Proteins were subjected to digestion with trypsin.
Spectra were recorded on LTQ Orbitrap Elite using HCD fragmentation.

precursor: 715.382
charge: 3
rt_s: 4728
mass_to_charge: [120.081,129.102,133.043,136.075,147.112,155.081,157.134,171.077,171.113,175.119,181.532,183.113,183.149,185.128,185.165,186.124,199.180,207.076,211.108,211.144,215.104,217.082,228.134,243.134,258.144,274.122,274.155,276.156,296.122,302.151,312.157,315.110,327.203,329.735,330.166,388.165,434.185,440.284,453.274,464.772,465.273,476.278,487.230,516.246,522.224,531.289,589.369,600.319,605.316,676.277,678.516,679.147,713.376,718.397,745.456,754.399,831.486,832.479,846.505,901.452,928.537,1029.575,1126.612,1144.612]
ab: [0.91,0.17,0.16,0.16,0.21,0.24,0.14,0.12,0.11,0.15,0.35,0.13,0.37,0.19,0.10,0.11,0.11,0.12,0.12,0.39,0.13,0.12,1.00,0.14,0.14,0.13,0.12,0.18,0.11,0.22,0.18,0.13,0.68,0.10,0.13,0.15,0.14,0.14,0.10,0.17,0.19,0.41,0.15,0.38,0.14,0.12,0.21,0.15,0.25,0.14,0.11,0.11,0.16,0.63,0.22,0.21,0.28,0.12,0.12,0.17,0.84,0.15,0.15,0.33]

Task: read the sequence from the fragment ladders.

Precursor at m/z 715.382 and 3+, hence neutral mass 2143.124 Da.

We read the y series from the C-terminus, starting from water plus a proton (19.018):
y1 147.112: +128.094 = K
y2 276.156: +129.044 = E
y4 476.278: +200.122 = a mass that would fit L/I + S, or T + V
y5 605.316: +129.038 = E
y6 718.397: +113.081 = L/I
y7 831.486: +113.089 = L/I
y8 928.537: +97.051 = P
y9 1029.575: +101.038 = T
y10 1144.612: +115.037 = D
What is left from the last y ion to MH+: 999.52 = an unassigned stretch

b series, N-terminal residue first, counted from a proton (1.007):
b2 228.134: +227.127 = a mass that would fit A + R, or L/I + N, or Q + V
b3 327.203: +99.069 = V
b4 440.284: +113.081 = L/I
b5 600.319: +160.035 = C(+57.02)
b7 754.399: +154.080 = a mass that would fit G + P
b8 901.452: +147.053 = F

From b 901.452, y 1144.612 and the neutral mass: 99.07 = V

These steps get as far as [gap 227.127]VLC(cam)[gap 154.080]FVDTPLLE[gap 200.122]EK, leaving the gaps open. Leu and Ile weigh the same, so both are written L.

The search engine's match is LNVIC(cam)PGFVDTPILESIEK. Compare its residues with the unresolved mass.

LN accounts for the 227.127 gap (calc. 227.127).
PG accounts for the 154.080 gap (calc. 154.074).
SI accounts for the 200.122 gap (calc. 200.116).
Calculated mass 2143.123 Da; observed 2143.124 Da.

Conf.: 99%
Peak assignments: F immonium = 120.081 | y1-18 = 129.102 | C(cam) immonium = 133.043 | y1 = 147.112 | internal-PG = 155.081 | internal-PI-28 = 183.149 | b2-17 = 211.108 | internal-PI = 211.144 | internal-VD = 215.104 | internal-DT = 217.082 | b2 = 228.134 | internal-LE = 243.134 | y2-18 = 258.144 | internal-IC(cam) = 274.122 | y2 = 276.156 | internal-PGF = 302.151 | internal-LES-18 = 312.157 | internal-C(cam)PG = 315.110 | b3 = 327.203 | internal-LES = 330.166 | b4 = 440.284 | internal-PILE = 453.274 | y8^2+ = 464.772 | y8^2+ iso1 = 465.273 | y4 = 476.278 | internal-PGFVD = 516.246 | b5 = 600.319 | y5 = 605.316 | y6 = 718.397 | b7 = 754.399 | y7 = 831.486 | b8 = 901.452 | y8 = 928.537 | y9 = 1029.575 | y10-18 = 1126.612 | y10 = 1144.612